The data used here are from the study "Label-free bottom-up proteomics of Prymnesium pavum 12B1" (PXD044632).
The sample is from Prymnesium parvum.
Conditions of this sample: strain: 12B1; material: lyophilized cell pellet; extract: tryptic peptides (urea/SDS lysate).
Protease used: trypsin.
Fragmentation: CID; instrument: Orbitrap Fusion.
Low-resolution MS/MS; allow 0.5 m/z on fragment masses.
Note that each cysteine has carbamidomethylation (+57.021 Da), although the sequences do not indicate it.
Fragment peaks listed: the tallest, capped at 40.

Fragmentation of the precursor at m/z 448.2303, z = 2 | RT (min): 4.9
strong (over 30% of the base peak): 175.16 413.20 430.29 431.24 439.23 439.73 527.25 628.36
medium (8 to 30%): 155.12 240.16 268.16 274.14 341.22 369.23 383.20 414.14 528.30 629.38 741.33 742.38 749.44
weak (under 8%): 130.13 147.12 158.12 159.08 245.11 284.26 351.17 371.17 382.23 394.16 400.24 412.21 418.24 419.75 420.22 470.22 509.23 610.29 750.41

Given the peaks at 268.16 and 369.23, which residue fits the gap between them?
The gap comes to 101.07. The residue that fits is threonine (T), residue mass 101.05.

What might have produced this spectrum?
GPLTGEGHK
Confidence: 90%

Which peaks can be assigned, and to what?
y6 (628.36), prec-18^2+ (439.23), y5 (527.25), y6 iso1 (629.38), y7 (741.33), b2 (155.12), b4 (369.23), y3 (341.22), b3 (268.16), y5 iso1 (528.30), y7 iso1 (742.38), b8 (749.44), a3 (240.16), b4-18 (351.17), y6-18 (610.29), y5-18 (509.23), y7^2+ (371.17), y1 (147.12), y8^2+ (419.75), b8 iso1 (750.41), y1-17 (130.13), y4 (470.22), y2 (284.26)

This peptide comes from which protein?
Photosystem I P700 chlorophyll A apoprotein A1 (psaA, Q8MAF8), residues 267 to 275.

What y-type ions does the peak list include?
y1, y2, y3, y4, y5, y6, y7 and y8.